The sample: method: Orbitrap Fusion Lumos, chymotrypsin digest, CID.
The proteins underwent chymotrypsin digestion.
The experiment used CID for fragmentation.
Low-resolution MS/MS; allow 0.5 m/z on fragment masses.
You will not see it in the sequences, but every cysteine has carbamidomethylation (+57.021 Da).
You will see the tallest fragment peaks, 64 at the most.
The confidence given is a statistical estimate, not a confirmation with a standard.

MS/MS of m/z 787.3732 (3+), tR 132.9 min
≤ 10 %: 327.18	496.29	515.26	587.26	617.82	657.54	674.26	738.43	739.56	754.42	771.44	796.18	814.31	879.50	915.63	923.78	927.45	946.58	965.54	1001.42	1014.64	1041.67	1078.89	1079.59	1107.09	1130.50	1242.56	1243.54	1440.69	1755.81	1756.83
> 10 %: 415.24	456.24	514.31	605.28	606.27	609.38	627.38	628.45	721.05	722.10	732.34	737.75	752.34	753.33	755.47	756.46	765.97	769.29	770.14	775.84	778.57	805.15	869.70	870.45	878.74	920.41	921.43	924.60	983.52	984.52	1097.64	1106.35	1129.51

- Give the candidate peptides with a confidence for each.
  SVEVVIQDINDNNPAFPTQEM
Match confidence: 0.99
Close rivals: -

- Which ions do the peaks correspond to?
  415.24 -> b4, 496.29 -> b5-H2O, 514.31 -> b5, 515.26 -> b5 isotope, 587.26 -> y5-H2O, 605.28 -> y5, 606.27 -> y5 isotope, 609.38 -> b6-H2O, 627.38 -> b6, 628.45 -> b6 isotope, 721.05 -> b13++, 738.43 -> b7-NH3, 752.34 -> y6, 753.33 -> y6 isotope, 755.47 -> b7, 756.46 -> b7 isotope, 769.29 -> b14++, 796.18 -> b15-H2O++, 805.15 -> b15++, 869.70 -> b16-H2O++, 870.45 -> b8, 878.74 -> b16++, 920.41 -> y8, 921.43 -> y8 isotope, 927.45 -> b17++, 965.54 -> b9-H2O, 983.52 -> b9, 1041.67 -> b19++, 1079.59 -> b10-H2O, 1097.64 -> b10, 1106.35 -> b20++, 1440.69 -> b13, 1755.81 -> b16, 1756.83 -> b16 isotope